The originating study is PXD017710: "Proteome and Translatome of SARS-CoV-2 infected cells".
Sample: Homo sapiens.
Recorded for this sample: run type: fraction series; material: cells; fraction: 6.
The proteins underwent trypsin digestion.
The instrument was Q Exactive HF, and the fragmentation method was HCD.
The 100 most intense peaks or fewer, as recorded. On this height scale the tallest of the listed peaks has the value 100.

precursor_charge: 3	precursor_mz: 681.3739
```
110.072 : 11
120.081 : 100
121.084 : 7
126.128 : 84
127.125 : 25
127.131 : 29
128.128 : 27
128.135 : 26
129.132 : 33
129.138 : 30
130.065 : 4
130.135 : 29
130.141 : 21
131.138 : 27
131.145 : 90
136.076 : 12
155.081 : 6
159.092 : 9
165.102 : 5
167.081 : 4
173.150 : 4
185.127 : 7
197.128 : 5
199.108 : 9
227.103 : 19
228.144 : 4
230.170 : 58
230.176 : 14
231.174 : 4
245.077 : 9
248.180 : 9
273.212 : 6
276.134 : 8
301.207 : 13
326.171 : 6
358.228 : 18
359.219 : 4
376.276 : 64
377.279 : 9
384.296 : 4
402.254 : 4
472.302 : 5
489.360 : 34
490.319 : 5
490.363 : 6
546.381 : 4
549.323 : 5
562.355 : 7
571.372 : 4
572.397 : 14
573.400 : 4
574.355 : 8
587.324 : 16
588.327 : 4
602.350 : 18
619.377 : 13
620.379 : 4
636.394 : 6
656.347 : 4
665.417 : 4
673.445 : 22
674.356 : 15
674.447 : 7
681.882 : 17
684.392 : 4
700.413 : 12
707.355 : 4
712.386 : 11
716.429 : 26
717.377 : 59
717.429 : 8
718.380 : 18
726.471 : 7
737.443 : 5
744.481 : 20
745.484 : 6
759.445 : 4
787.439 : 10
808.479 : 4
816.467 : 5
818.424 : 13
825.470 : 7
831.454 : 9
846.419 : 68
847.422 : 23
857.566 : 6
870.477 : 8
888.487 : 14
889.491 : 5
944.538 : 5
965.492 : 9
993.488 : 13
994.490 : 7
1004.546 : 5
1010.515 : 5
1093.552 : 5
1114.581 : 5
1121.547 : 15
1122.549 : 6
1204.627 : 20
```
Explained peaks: 376.276 is y1, 489.360 is y2, 636.394 is y3, 737.443 is y4, 808.479 is y5, 301.207 is b1, 358.228 is b2, 602.350 is b4, 717.377 is b5, 846.419 is b6, 993.488 is b7, 1121.547 is b8, 572.397 is y3-CH4SO, 673.445 is y4-CH4SO, 744.481 is y5-CH4SO, 857.566 is y6-CH4SO, 273.212 is a1, 574.355 is a4, 818.424 is a6, 965.492 is a7, 1093.552 is a8, 155.081 is GP internal, 185.127 is IA internal, 245.077 is DE internal, 276.134 is FQ internal, 120.081 is imm(F), 230.170 is cleaved tag, 126.128 is tag reporter, 127.125 is tag reporter, 127.131 is tag reporter, 128.128 is tag reporter, 128.135 is tag reporter, 129.132 is tag reporter, 129.138 is tag reporter, 130.135 is tag reporter, 130.141 is tag reporter, 131.138 is tag reporter, 131.145 is tag reporter, 121.084 is imm(F) M+1, 231.174 is cleaved tag M+1, 377.279 is y1 M+1, 490.363 is y2 M+1, 573.400 is y3-CH4SO M+1, 674.447 is y4-CH4SO M+1, 718.380 is b5 M+1, 745.484 is y5-CH4SO M+1, 847.422 is b6 M+1, 994.490 is b7 M+1, 1122.549 is b8 M+1
Top hit: [TMT6plex]-AGPFDEFQIATM[Oxidation]LK[TMT6plex]
Assignment confidence: 0.99
Not ruled out: nothing close
Elemental formula: C88[13C]8H150N18[15N]2O26S; Theoretical neutral mass: 2041.0960 Da; Matched intensity: 73%; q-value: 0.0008; From protein: Serine/threonine-protein kinase 26 (STK26, Q9P289); Residues: 113-126; Precursor neutral mass: 2041.100 Da; Stretches of unproven order: P3-F4
Apparently also in the isolation window: [TMT6plex]-ELDSITPEVLPGWK[TMT6plex], charge 3, m/z 681.39; its peaks: 562.355 is y2, 587.324 is b3, 619.377 is y3, 674.356 is b4, 716.429 is y4, 787.439 is b5, 888.487 is b6, 1114.581 is b8